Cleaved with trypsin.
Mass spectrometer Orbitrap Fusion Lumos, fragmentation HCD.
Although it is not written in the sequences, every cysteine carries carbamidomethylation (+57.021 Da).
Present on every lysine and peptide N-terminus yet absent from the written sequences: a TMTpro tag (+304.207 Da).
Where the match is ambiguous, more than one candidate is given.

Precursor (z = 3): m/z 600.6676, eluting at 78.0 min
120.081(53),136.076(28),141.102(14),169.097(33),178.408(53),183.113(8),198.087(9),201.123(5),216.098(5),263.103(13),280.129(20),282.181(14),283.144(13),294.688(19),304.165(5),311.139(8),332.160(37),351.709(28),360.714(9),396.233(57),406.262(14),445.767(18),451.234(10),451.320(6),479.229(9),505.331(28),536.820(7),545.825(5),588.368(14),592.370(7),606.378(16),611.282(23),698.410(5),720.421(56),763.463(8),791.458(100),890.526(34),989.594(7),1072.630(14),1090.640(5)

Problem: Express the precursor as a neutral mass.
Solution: 1798.981 Da, where the mass equals 3 times (m/z − 1.00728).

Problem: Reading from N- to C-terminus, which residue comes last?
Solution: Asparagine, written N.

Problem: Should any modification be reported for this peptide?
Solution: No modification to report.

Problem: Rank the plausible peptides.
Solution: TVTNAVVTVPAYFN, probability 0.99

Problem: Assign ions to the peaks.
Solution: 120.081 [F immonium]; 136.076 [Y immonium]; 141.102 [internal-PA-28]; 169.097 [internal-PA]; 183.113 [internal-VT-18]; 198.087 [internal-TN-18]; 201.123 [internal-VT]; 216.098 [internal-TN]; 263.103 [y2-17]; 280.129 [y2]; 283.144 [internal-YF-28]; 311.139 [internal-YF]; 332.160 [internal-PAY]; 406.262 [b1]; 479.229 [internal-PAYF]; 505.331 [b2]; 588.368 [b3-18]; 606.378 [b3]; 611.282 [y5]; 720.421 [b4]; 763.463 [a5]; 791.458 [b5]; 890.526 [b6]; 989.594 [b7]; 1072.630 [b8-18]; 1090.640 [b8]

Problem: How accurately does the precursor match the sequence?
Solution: Against the calculated m/z of 600.6669, the error is +1.1 ppm.

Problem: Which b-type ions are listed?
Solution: b1, b2, b3, b4, b5, b6, b7 and b8.

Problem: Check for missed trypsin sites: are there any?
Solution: None.